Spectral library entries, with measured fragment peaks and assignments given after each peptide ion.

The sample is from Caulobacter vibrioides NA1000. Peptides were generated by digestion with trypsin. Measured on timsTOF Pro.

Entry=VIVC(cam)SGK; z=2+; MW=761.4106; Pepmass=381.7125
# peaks
451.1969 ... 1000 (y4)
550.2667 ... 755 (y5)
291.1677 ... 511 (y3)
664.3530 ... 178
287.0804 ... 168
551.2634 ... 161
373.1952 ... 106 (parent-17^2)
386.1446 ... 84
663.3518 ... 81 (y6)
262.1042 ... 75
237.1249 ... 67
598.3320 ... 66
398.1412 ... 64
293.1670 ... 62
243.0796 ... 60
306.0979 ... 58
453.2296 ... 57
304.1480 ... 55
447.2792 ... 55
454.2246 ... 53
455.2375 ... 52
619.3396 ... 52
446.2216 ... 52
535.3019 ... 51
404.1606 ... 49 (int(VC(cam)SG))
552.2199 ... 49
255.1372 ... 48
323.0993 ... 48
326.1062 ... 46
498.2536 ... 46
499.2543 ... 46
284.1469 ... 45
334.1068 ... 45
360.1884 ... 45
443.1663 ... 45
281.1679 ... 44
387.1939 ... 44
653.2920 ... 44
238.1207 ... 43
303.1740 ... 43
Estimated probability: 0.98

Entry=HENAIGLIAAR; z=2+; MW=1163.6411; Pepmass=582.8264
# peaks
1164.6514 ... 1000 (parent)
898.5525 ... 175 (y9)
600.3804 ... 172 (y6)
713.4745 ... 160 (y7)
1147.6010 ... 89
574.3185 ... 71 (parent-17^2)
565.2718 ... 67 (b5)
267.1102 ... 56 (b2)
1028.5806 ... 56
381.1528 ... 49 (b3)
620.9168 ... 46
734.3288 ... 46
486.2528 ... 45
268.1008 ... 44
574.7297 ... 43
240.1408 ... 40
849.4706 ... 39
247.1576 ... 36
888.3820 ... 35
748.3286 ... 34
413.2420 ... 32
674.8277 ... 32
671.2497 ... 31
603.1871 ... 30
626.3341 ... 30
802.4301 ... 30
459.2362 ... 29
784.4688 ... 28
920.4574 ... 28
266.1211 ... 27
562.2521 ... 27
589.3413 ... 27
735.3765 ... 27 (b7)
239.1064 ... 26
317.2006 ... 25
906.4354 ... 25
785.5025 ... 24
862.5163 ... 24
908.4626 ... 24
1028.6190 ... 24
Estimated probability: 0.99

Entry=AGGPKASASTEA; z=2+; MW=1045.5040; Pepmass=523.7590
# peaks
828.4216 ... 1000 (b10)
727.3723 ... 896 (b9)
810.4089 ... 896 (b10-18)
709.3599 ... 686 (b9-18)
640.3398 ... 658 (b8)
792.4012 ... 543
921.4487 ... 380
569.3030 ... 370 (b7)
622.3325 ... 229 (b8-18)
992.4832 ... 189
416.2138 ... 178
656.3418 ... 177
551.2985 ... 159 (b7-18)
471.2321 ... 136
584.3002 ... 132
956.4576 ... 131
447.2261 ... 126
709.3312 ... 122
364.1885 ... 108 (b9^2)
784.3951 ... 104
411.2336 ... 103 (b5)
722.3555 ... 92
700.3694 ... 90
783.4233 ... 88
664.3265 ... 86
405.7007 ... 84
320.1479 ... 83 (y3)
772.3790 ... 80
609.3302 ... 79
506.2581 ... 78
448.2173 ... 76
682.3574 ... 76
479.2426 ... 75 (b11^2)
482.2752 ... 72 (b6)
613.3393 ... 71
406.1398 ... 65
392.2172 ... 65
510.3004 ... 62
600.3052 ... 62
709.3881 ... 62
Estimated probability: 0.99